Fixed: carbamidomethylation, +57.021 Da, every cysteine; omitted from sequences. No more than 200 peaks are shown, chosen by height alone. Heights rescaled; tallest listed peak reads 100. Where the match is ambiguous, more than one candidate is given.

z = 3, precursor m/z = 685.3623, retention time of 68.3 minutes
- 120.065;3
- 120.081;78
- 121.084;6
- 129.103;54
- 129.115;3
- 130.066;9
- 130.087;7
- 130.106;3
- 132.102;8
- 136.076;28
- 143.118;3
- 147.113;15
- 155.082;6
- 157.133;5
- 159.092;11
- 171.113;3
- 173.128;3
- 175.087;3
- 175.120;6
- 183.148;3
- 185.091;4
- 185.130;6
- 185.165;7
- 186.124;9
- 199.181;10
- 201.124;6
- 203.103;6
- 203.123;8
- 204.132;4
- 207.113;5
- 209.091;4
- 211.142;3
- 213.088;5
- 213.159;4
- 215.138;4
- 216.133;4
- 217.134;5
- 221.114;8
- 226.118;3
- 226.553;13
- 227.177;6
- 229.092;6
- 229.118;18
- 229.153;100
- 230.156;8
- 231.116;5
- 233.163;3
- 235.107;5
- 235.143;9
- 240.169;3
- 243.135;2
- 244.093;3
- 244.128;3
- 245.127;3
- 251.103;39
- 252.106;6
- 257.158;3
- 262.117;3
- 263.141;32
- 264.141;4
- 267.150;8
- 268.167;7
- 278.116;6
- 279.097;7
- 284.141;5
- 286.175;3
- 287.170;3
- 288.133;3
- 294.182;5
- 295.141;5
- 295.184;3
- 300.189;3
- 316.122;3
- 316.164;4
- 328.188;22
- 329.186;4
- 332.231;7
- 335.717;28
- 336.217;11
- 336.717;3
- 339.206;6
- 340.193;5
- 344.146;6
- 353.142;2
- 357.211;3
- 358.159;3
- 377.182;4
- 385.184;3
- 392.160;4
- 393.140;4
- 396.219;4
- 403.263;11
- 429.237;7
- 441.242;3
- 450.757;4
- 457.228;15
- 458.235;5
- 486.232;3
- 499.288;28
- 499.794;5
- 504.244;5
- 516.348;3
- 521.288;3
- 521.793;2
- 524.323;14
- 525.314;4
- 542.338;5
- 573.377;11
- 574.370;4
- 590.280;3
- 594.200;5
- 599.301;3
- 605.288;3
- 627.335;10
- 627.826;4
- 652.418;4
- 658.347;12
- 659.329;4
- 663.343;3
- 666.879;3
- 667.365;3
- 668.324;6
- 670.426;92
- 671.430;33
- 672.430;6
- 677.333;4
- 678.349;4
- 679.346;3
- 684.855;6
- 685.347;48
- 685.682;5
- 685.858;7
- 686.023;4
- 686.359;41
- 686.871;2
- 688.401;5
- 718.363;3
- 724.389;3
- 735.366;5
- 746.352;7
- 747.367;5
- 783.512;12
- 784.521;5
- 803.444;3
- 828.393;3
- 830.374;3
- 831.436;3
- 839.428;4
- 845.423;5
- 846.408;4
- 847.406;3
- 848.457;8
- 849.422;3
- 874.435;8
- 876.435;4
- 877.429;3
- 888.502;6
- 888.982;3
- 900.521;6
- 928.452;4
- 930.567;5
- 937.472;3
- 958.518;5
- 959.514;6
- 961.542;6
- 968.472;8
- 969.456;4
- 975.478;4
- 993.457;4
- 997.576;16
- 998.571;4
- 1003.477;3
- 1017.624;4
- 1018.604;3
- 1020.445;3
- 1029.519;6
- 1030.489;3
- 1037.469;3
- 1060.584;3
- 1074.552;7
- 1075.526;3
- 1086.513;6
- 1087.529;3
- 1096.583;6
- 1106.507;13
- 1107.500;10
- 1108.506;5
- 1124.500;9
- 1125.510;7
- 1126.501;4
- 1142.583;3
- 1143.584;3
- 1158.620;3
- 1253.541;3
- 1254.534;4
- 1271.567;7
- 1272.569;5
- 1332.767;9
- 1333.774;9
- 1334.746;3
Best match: DYNNSKPFASFLPGIAGKK
Posterior probability: 99%
Modifications: none | Calculated monoisotopic mass: 2053.0633 Da | Mass error: +0.9 ppm | Cleavages seen: 12 of 18 | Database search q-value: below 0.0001 | Source protein: Cellobiose phosphorylase (Ferpe_0439, H9UAN6) | Residues: 16-34 | Taxon: Fervidobacterium pennivorans | Precursor neutral mass: 2053.065 Da | Peptide ends: one end was not made by the enzyme
Annotation: y1 +K 147.113, y3 +GK 332.231, y4 +A 403.263, y5 +I 516.348, y6 +G 573.377, y7 +P 670.426, y7++ 335.717, y8 +L 783.512, y9 +F 930.567, y10 +S 1017.624, y13 +PFA 1332.767, y13++ 666.879, y17++ 888.502, b2 +DY 279.097, b3 +N 393.140, b9 1037.469, b10 +S 1124.500, b11 +F 1271.567, y1-H2O 129.103, y1-NH3 130.087, b6-NH3++ 353.142, b9-NH3 1020.445, b10-H2O 1106.507, b11-H2O 1253.541, b11-NH3 1254.534, a2 251.103, int. LPG 268.167, int. PFA 316.164, int. PGIA 339.206, int. YNN 392.160, int. PGIAGK 524.323, F immonium 120.081, Y immonium 136.076, F immonium isotope 121.084, a2 isotope 252.106, y7++ isotope 336.217, y7++ 2nd isotope 336.717, y7 isotope 671.430, y7 2nd isotope 672.430, y8 isotope 784.521, b10-H2O isotope 1107.500, b10-H2O 2nd isotope 1108.506, b10 isotope 1125.510, b11 isotope 1272.569, y13 isotope 1333.774

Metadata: Sampled organism(s): Fervidobacterium pennivorans DSM 9078. The peptides come from proteins digested with trypsin. Spectrometer: Orbitrap Exploris 480.